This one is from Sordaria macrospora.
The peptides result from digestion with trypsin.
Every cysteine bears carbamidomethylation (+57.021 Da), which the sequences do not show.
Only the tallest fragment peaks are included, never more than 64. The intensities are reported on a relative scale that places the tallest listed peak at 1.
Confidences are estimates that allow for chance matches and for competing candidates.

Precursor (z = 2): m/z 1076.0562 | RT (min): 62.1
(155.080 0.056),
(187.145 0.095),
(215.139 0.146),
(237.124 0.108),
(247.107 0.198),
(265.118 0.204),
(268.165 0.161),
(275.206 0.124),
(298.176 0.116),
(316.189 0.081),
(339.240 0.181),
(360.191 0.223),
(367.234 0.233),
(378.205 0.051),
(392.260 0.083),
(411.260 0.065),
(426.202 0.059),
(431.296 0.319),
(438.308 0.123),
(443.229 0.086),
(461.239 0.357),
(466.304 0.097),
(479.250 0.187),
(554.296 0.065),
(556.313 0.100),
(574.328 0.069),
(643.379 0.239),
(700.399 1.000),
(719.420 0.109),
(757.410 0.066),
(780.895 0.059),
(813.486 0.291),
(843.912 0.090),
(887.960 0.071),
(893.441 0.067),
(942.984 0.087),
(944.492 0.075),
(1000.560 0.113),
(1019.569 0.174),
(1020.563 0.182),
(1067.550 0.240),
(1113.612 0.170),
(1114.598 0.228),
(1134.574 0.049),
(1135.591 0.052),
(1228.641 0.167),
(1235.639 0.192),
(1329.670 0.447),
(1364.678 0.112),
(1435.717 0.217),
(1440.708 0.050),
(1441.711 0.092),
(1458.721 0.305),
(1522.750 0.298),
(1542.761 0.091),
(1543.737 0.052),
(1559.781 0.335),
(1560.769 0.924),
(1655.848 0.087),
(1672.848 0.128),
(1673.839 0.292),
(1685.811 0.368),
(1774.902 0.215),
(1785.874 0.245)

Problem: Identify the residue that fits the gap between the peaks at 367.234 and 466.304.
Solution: The separation is 99.070, consistent with valine (V) at residue mass 99.068.

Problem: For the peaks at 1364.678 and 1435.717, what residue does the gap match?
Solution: Observed difference: 71.039. Matching residue: alanine (A). Residue mass: 71.037.

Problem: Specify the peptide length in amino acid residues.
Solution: The peptide has 20 residues.

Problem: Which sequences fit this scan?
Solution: GPLVVYSAETDGKDLVQGFR, confident

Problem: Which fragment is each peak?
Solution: b2 = 155.08, b3 = 268.17, a4 = 339.24, b4 = 367.23, a5 = 438.31, b5 = 466.30, y6 = 719.42, y9 = 1019.57, precursor-NH3++ = 1067.55, y11 = 1235.64, y12 = 1364.68, y13 = 1435.72, y14 = 1522.75, y15 = 1685.81
Probably mixed in: YTLTLTETDNWIGPDGVKK, charge 2, m/z 1076.05; its peaks: b2 = 265.12, y2 = 275.21, b3 = 378.21, y4 = 431.30, b4 = 479.25, y6 = 643.38, y7 = 700.40, y8 = 813.49, y10 = 1113.61, y13 = 1458.72, y15 = 1672.85